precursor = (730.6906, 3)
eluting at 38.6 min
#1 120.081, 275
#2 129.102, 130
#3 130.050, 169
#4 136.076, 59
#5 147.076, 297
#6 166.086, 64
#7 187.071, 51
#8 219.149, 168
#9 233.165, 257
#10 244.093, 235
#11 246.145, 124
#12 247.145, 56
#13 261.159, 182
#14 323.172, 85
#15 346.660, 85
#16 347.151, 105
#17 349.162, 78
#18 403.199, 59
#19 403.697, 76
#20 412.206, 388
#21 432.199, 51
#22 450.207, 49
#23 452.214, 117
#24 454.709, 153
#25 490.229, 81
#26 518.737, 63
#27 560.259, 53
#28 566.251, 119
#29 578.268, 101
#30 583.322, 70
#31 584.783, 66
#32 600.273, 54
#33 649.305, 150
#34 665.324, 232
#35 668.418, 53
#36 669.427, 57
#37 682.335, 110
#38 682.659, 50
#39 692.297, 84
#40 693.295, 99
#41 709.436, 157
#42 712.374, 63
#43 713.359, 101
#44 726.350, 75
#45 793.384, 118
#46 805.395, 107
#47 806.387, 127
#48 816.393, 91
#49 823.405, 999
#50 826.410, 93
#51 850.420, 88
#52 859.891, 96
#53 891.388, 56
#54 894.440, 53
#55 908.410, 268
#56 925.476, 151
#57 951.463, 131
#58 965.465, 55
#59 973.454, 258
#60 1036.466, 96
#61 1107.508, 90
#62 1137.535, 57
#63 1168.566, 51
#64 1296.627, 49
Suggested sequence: LFPPQENVQDAGAPGGHTQNL (confidence 99%)
Molecular formula: C95H144N28O32
Calculated monoisotopic mass: 2189.0501 Da
Error: -0.1 ppm
Share of listed intensity explained: 59%
Backbone bonds with an ion: 12 of 20
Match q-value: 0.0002
Protein: Protein PRRC2B (PRRC2B, Q5JSZ5)
Location: 830-850
Protein's organism: Homo sapiens
Residues whose order the peaks leave open: L1-F2, P3-Q5, G15-Q19, N20-L21
Fragment annotation: immonium F at 120.081, int. DA at 187.071, a2+ at 233.165, int. EN at 244.093, y2+ at 246.145, b2+ at 261.159, int. PPQ at 323.172, int. PGGH at 349.162, y8-H2O++ at 403.199, y8-NH3++ at 403.697, y8++ at 412.206, int. PGGHT at 450.207, int. PPQE at 452.214, y12-H2O++ at 560.259, int. PGGHTQ at 578.268, b5+ at 583.322, int. PPQENV at 665.324, b6+ at 712.374, y7+ at 726.350, y8-H2O+ at 805.395, y8-NH3+ at 806.387, y8+ at 823.405, b7+ at 826.410, y17-NH3++ at 859.891, y9+ at 894.440, y18-NH3++ at 908.410, b8+ at 925.476, y10+ at 951.463, y19++ at 965.465, y12+ at 1137.535, b10+ at 1168.566, b12+ at 1296.627

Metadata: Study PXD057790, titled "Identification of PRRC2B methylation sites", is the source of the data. The sample originates from Homo sapiens. Digestion enzyme: chymotrypsin. Acquisition: HCD on Q Exactive.